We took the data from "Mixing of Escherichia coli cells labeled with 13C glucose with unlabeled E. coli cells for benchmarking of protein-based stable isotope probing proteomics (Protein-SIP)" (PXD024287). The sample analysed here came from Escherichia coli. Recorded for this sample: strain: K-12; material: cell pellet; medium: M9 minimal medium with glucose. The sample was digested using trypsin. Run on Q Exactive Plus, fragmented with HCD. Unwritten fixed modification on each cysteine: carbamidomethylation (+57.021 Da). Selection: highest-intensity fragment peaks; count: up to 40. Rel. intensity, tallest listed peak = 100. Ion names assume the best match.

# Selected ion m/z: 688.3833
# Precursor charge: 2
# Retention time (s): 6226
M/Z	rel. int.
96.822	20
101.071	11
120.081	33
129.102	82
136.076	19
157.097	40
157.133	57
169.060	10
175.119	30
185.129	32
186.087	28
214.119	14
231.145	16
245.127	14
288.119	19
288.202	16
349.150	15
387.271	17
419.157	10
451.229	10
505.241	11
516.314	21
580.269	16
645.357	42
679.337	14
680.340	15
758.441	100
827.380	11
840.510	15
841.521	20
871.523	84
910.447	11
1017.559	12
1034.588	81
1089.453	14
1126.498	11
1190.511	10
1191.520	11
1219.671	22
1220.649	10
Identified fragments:
101.071 → immonium Q
129.102 → a2
136.076 → immonium Y
157.097 → b2
175.119 → y1
186.087 → internal GQ
214.119 → b3
288.202 → y2
349.150 → internal GQY
387.271 → y3
505.241 → b5
516.314 → y4
645.357 → y5
758.441 → y6
871.523 → y7
1017.559 → y8-NH3
1034.588 → y8
1219.671 → y10
Proposed peptide: GVGQYLLEEVLR (prob. 99%)
Elemental formula: C62H102N16O19 | Precursor error: +1.0 ppm | Explained intensity: 63% | Cleavages seen: 10 of 11 | Protein's organism: Escherichia coli | Neutral mass: 1374.752 Da